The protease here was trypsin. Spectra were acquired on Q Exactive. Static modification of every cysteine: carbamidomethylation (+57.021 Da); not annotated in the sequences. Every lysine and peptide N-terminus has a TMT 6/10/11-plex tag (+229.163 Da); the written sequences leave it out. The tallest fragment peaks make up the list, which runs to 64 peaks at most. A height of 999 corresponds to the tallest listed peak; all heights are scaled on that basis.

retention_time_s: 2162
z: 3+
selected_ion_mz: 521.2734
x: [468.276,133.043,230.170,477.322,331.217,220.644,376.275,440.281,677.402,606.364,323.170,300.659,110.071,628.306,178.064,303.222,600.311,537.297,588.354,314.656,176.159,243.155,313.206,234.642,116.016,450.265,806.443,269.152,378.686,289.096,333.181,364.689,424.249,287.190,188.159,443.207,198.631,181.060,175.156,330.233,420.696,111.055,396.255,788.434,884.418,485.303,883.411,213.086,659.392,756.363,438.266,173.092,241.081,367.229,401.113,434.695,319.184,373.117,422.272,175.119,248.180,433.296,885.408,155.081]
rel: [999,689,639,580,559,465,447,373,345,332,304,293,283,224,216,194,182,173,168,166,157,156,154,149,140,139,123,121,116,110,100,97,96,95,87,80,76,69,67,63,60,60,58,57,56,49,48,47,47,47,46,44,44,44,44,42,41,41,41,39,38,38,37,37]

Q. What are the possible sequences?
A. {"THCQEAETK": "confident"}

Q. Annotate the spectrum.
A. {"imm. H": 110.07, "imm. C(cam)": 133.04, "intact tag": 230.17, "b_2(2+)": 234.64, "CQ internal": 289.10, "a_1": 303.22, "b_3(2+)": 314.66, "b_1": 331.22, "y_1": 376.28, "b_4(2+)": 378.69, "b_5-NH3(2+)": 434.70, "a_2": 440.28, "b_5(2+)": 443.21, "b_2-H2O": 450.27, "b_2": 468.28, "y_2": 477.32, "y_3-H2O": 588.35, "a_3": 600.31, "y_3": 606.36, "b_3": 628.31, "y_4-H2O": 659.39, "y_4": 677.40, "b_4": 756.36, "y_5-H2O": 788.43, "y_5": 806.44, "b_5": 885.41}

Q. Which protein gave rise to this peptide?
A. E3 ubiquitin-protein ligase RNF213 (RNF213, Q63HN8), residues 308 to 316.

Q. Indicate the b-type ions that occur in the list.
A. b1, b2, b3, b4 and b5.

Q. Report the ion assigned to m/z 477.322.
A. The ion y_2 accounts for m/z 477.322: the last 2 residues (TK), charge 1+.